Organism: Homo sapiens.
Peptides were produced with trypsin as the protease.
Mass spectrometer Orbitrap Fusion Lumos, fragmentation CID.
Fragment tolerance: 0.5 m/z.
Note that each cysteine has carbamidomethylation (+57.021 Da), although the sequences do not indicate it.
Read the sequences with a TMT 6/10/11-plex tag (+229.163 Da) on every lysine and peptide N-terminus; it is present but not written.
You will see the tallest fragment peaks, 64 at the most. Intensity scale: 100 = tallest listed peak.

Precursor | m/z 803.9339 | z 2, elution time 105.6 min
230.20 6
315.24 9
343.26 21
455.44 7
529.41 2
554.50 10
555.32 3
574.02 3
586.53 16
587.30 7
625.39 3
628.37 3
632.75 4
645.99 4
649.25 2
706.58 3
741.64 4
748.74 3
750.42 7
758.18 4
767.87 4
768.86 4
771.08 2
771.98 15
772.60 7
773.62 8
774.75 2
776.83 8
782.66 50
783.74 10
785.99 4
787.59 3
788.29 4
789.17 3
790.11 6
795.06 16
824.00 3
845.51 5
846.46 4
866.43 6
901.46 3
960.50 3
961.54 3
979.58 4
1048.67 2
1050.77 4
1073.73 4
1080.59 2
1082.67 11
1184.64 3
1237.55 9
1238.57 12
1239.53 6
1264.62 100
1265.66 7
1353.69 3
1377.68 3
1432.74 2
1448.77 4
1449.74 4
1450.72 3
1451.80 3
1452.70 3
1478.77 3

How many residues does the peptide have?
13 residues.

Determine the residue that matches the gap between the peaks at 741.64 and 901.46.
The residue mass of cysteine (C) with carbamidomethylation is 160.03, which matches the gap of 159.82.

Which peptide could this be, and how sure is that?
IPSTICFGQGAAR
Probability correct: 99%

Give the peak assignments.
1264.62 y(12); 343.26 b(1); 795.06 prec-H2O(2+); 315.24 a(1); 1265.66 y(12) iso1; 866.43 y(8); 741.64 b(5); 979.58 y(9); 901.46 b(6); 628.37 b(4); 1432.74 b(12); 1048.67 b(7); 1080.59 y(10)